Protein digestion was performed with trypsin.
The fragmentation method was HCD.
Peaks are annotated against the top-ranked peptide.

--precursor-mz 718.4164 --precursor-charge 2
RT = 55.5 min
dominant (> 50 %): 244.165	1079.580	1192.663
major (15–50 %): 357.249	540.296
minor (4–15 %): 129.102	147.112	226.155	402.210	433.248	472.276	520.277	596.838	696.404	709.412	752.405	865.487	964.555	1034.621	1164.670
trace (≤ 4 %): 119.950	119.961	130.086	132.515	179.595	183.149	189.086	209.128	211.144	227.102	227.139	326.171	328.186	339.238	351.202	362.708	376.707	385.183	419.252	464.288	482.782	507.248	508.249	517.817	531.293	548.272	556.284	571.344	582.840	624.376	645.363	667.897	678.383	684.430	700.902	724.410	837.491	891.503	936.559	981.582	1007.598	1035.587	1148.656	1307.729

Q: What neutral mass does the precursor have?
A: 1434.818 Da = 2 × (m/z − 1.00728).

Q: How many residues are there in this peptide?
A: Residues: 14.

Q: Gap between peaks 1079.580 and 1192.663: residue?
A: A residue mass of 113.084, that of leucine or isoleucine (L/I), matches the observed gap of 113.083.

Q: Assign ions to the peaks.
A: y1 +K 147.112 | y2 +P 244.165 | y3 +L 357.249 | y4 +D 472.276 | y5 +V 571.344 | y6 +L 684.430 | y10 1034.621 | y10++ 517.817 | y12++ +GR 624.376 | y13++ +S 667.897 | b2 +TS 189.086 | b4 +GR 402.210 | b6 +PG 556.284 | b8 +PV 752.405 | b8++ 376.707 | b9 +L 865.487 | b9++ 433.248 | b10 +V 964.555 | b10++ 482.782 | b11 +D 1079.580 | b11++ 540.296 | b12 +L 1192.663 | b12++ 596.838 | b13++ +P 645.363 | y1-H2O 129.102 | y1-NH3 130.086 | y2-H2O 226.155 | y2-NH3 227.139 | y3-H2O 339.238 | b4-NH3 385.183 | b11-H2O++ 531.293 | a8 724.410 | a9 837.491 | a10 936.559 | a12 1164.670 | p-H2O++ 709.412 | LP-CO internal 183.149 | LP internal 211.144 | DLP internal 326.171 | LVD internal 328.186 | PGPV internal 351.202 | PGPVL internal 464.288

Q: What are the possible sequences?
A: TSGRPGPVLVDLPK
Confidence in the match: secure